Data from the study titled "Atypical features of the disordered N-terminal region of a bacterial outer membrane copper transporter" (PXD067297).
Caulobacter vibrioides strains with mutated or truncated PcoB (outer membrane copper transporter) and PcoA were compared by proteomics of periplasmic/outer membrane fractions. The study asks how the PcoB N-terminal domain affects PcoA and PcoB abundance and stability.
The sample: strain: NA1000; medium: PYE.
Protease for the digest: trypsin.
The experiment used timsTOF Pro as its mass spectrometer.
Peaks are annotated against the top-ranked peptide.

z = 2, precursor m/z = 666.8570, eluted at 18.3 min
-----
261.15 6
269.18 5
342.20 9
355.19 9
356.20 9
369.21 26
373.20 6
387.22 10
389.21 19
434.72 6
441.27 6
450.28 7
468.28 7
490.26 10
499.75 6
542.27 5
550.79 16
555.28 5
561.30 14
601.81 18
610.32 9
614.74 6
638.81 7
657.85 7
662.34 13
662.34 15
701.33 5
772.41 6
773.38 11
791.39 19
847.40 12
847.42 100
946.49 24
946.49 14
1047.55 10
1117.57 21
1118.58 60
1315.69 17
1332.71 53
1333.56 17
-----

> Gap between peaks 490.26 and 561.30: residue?
Spacing 71.04 -> alanine (A), residue mass 71.04.

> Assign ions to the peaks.
y(9) at 847.42; y(12) at 1118.58; prec at 1332.71; b(4)-H2O at 369.21; y(4) at 389.21; y(13)-NH3^2 at 601.81; y(12)-H2O^2 at 550.79; y(7) at 662.34; y(10) at 946.49; y(6) at 561.30; y(8)-NH3 at 773.38; y(11) at 1047.55; b(4) at 387.22; y(5) at 490.26; y(13)^2 at 610.32; prec-H2O^2 at 657.85; b(5)-H2O at 468.28; b(8) at 772.41

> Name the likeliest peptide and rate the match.
ITATVGQTATGANK 99%

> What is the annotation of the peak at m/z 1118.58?
Ion y(12) is the peak at m/z 1118.58: the last 12 residues (ATVGQTATGANK), charge 1+.

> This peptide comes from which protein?
Methyl-accepting chemotaxis protein (CCNA_02940, A0A0H3CDH7), residues 316 to 329.